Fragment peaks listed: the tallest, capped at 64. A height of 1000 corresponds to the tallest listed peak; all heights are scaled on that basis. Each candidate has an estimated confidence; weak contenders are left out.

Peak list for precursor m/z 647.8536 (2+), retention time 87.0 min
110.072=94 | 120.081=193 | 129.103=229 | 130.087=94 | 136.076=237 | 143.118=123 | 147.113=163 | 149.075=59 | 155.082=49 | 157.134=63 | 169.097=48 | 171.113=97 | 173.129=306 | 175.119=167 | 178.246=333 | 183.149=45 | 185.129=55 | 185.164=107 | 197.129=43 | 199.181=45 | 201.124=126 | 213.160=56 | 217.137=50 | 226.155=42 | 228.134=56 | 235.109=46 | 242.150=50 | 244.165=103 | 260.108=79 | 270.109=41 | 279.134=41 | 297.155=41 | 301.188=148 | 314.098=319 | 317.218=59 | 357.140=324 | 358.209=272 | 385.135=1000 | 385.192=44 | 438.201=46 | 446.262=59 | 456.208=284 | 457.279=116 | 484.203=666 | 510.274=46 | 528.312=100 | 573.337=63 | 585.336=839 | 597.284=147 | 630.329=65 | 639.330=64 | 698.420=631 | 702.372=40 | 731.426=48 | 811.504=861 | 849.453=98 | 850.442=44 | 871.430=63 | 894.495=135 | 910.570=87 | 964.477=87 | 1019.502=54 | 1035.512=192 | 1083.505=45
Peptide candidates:
- [Gln->pyro-Glu]-QSDAVLLGAVGGPK [almost certain, 99%]
Modified residues: cyclisation to pyroglutamate on the N-terminus
Calculated monoisotopic mass: 1293.6929 Da
Share of listed intensity explained: 67%
Bonds covered: 11 of 13
Fragment ions:
110.072=94 ? | 120.081=193 ? | 129.103=229 y1-H2O | 130.087=94 y1-NH3 | 136.076=237 ? | 143.118=123 internal AV-CO | 147.113=163 y1 | 149.075=59 ? | 155.082=49 internal GP | 157.134=63 ? | 169.097=48 ? | 171.113=97 internal AV | 173.129=306 ? | 175.119=167 ? | 178.246=333 ? | 183.149=45 ? | 185.129=55 ? | 185.164=107 internal VL-CO | 197.129=43 ? | 199.181=45 ? | 201.124=126 ? | 213.160=56 internal VL | 217.137=50 ? | 226.155=42 y2-H2O | 228.134=56 internal GAV | 235.109=46 ? | 242.150=50 internal LGA | 244.165=103 y2 | 260.108=79 ? | 270.109=41 ? | 279.134=41 ? | 297.155=41 ? | 301.188=148 y3 | 314.098=319 b3 | 317.218=59 ? | 357.140=324 a4 | 358.209=272 y4 | 385.135=1000 b4 | 385.192=44 ? | 438.201=46 ? | 446.262=59 ? | 456.208=284 a5 | 457.279=116 y5 | 484.203=666 b5 | 510.274=46 ? | 528.312=100 y6 | 573.337=63 ? | 585.336=839 y7 | 597.284=147 b6 | 630.329=65 ? | 639.330=64 ? | 698.420=631 y8 | 702.372=40 ? | 731.426=48 ? | 811.504=861 y9 | 849.453=98 ? | 850.442=44 ? | 871.430=63 ? | 894.495=135 ? | 910.570=87 y10 | 964.477=87 ? | 1019.502=54 ? | 1035.512=192 ? | 1083.505=45 ?
Probably mixed in: MQADFEGVLER (2+, m/z 647.81): 175.119 y1 | 260.108 b2 | 573.337 y5 | 849.453 y7 | 964.477 y8 | 1035.512 y9

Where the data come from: Sample source (organism): Moorella thermoacetica ATCC 39073. The sample: strain: ATCC 39073. The protein sample was treated with trypsin for digestion. Peptides were fragmented with HCD and the spectra were recorded on Orbitrap Fusion Lumos.